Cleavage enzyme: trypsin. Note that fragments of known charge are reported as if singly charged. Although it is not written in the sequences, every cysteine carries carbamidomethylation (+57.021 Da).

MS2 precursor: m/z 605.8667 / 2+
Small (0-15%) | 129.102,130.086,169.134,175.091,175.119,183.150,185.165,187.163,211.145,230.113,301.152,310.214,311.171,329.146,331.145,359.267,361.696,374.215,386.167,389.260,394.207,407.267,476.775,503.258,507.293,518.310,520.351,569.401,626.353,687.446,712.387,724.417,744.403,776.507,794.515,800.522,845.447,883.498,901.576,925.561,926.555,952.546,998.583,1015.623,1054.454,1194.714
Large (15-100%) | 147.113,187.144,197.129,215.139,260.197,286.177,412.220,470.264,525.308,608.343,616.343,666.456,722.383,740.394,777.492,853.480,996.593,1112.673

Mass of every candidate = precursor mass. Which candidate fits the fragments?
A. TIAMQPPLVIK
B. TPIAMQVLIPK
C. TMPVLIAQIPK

A - TIAMQPPLVIK.

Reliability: 99%
Peak identities: 147.113 (y1) | 260.197 (y2) | 359.267 (y3) | 569.401 (y5) | 666.456 (y6) | 794.515 (y7) | 925.561 (y8) | 996.593 (y9) | 215.139 (b2) | 286.177 (b3) | 129.102 (y1-H2O) | 130.086 (y1-NH3) | 777.492 (y7-NH3) | 197.129 (b2-H2O) | 187.144 (a2) | 183.150 (int PL-CO) | 211.145 (int PL) | 310.214 (int PLV) | 331.145 (int AMQ) | 407.267 (int PPLV) | 520.351 (int PPLVI)